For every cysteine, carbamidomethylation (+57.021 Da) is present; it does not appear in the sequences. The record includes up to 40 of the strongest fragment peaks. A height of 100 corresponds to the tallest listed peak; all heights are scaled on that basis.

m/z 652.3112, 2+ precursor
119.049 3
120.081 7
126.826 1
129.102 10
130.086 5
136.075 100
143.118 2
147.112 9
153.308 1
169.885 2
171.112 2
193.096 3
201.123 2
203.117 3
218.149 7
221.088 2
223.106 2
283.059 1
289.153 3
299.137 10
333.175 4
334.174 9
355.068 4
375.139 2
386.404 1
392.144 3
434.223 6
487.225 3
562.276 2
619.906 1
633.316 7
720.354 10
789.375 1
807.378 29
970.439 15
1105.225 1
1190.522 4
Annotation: 136.075 is immonium Y | 807.378 is y8 | 970.439 is y9 | 720.354 is y7 | 129.102 is y1-H2O | 334.174 is b3 | 147.112 is y1 | 633.316 is y6 | 218.149 is y2 | 434.223 is y4 | 130.086 is y1-NH3 | 333.175 is y3 | 1190.522 is y11 | 143.118 is a2 | 171.112 is b2 | 562.276 is y5 | 201.123 is y2-NH3 | 789.375 is y8-H2O
Interpretation: LGYYSSAQTDAK
Confidence in the match: confident, 99%
PTMs: none
Calculated mass: 1302.6092 Da
Precursor error: -1.0 ppm
Share of listed intensity explained: 80%
Backbone bonds with an ion: 11 of 11
Stretches of unproven order: none

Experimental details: Proteins were digested with trypsin. The instrument used was Q Exactive. Fragment m/z values are singly charged equivalents where a charge could be assigned, and as recorded otherwise.